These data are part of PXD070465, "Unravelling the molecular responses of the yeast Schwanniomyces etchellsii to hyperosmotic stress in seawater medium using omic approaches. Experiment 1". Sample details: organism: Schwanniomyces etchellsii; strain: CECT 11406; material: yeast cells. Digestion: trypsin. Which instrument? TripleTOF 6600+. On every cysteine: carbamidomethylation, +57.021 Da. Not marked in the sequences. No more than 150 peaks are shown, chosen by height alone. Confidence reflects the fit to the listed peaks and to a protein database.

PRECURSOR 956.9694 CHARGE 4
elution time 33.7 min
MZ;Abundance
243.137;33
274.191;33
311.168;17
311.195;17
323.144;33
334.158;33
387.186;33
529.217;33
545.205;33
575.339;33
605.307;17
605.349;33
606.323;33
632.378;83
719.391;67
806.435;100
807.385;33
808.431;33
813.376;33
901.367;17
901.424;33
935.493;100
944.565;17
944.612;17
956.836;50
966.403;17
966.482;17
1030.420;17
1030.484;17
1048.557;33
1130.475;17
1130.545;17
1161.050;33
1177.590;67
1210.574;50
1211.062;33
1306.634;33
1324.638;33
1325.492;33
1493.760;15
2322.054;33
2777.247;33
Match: ATGCKPVADIDSFTEDRLGTADVVEEIESSGSTIVR
Confidence: good, 90%
Precursor error: +1.6 ppm
Explained intensity: 50%
Bonds covered: 10 of 35
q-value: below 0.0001
Peak annotations: 274.191 y2, 387.186 internal TADV, 632.378 y6, 719.391 y7, 806.435 y8, 807.385 b23+++, 935.493 y9, 1048.557 y10, 1161.050 b22++, 1177.590 y11, 1210.574 b23++, 1306.634 y12, 1324.638 b25++, 2777.247 b26